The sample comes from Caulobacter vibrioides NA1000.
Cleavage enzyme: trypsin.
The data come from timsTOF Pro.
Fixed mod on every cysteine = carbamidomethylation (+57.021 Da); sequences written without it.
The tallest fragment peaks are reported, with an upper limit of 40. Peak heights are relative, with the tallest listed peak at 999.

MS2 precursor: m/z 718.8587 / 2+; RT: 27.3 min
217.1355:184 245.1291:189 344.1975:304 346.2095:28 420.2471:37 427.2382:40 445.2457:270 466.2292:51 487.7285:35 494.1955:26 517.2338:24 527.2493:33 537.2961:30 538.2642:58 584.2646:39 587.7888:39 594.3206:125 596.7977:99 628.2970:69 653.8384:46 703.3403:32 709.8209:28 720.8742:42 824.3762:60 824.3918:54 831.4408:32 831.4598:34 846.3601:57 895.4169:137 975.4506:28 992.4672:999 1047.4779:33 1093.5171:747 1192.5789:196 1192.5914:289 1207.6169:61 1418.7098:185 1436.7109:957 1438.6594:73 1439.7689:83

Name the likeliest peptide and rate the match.
MLVTPADDKGFDK, secure

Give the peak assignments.
ion	m/z
a2	217.1355
b2	245.1291
b3	344.1975
b4-H2O	427.2382
b4	445.2457
y4	466.2292
y9-H2O^2	487.7285
y10-H2O^2	538.2642
int. PADDKG	584.2646
y11-H2O^2	587.7888
y5	594.3206
y11^2	596.7977
y7	824.3762
y8	895.4169
y9-NH3	975.4506
y9	992.4672
y10	1093.5171
y11	1192.5789
precursor	1436.7109